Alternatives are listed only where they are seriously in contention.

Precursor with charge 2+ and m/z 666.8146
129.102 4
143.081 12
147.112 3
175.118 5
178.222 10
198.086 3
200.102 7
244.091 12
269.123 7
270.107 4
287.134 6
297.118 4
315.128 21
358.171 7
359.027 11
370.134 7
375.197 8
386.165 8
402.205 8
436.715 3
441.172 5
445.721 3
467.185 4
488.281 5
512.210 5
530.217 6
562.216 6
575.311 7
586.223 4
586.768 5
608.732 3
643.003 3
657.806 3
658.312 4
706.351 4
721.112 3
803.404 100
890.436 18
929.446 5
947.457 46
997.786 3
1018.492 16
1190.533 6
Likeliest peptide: AAGDAGSPMSLAER
Assignment confidence: very strong, 99%
Not ruled out: n/a
Modifications: none; Theoretical neutral mass: 1331.6140 Da; Error: +0.5 ppm; Explained intensity: 81%; Backbone bonds with an ion: 11 of 13; Taxon: Mycolicibacterium smegmatis; Order not fixed by the main ion series: A12-E13
Peak assignments: 143.081 is b2; 175.118 is y1; 200.102 is b3; 244.091 is int(AGD); 287.134 is y2-NH3; 297.118 is b4-H2O; 315.128 is b4; 358.171 is y3-NH3; 375.197 is y3; 386.165 is b5; 402.205 is y7²⁺; 436.715 is y8-H2O²⁺; 445.721 is y8²⁺; 488.281 is y4; 512.210 is b7-H2O; 530.217 is b7; 575.311 is y5; 586.768 is y12-H2O²⁺; 657.806 is parent-H2O²⁺; 658.312 is parent-H2O²⁺+i; 706.351 is y6; 803.404 is y7; 890.436 is y8; 929.446 is y9-H2O; 947.457 is y9; 1018.492 is y10; 1190.533 is y12

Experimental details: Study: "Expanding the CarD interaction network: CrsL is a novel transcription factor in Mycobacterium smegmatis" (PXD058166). Sample organism: Mycolicibacterium smegmatis. Sample conditions: material: cells; genotype: CarD-FLAG; treatment: anhydrotetracycline induction; dose: 1 ng/mL anhydrotetracycline; time: stationary phase (24 h); medium: Middlebrook 7H9 with 0.2% glycerol and 0.05% Tween 80; extract: anti-FLAG immunoprecipitation eluate. The digest was prepared with trypsin. Measured on Orbitrap Fusion Lumos (HCD).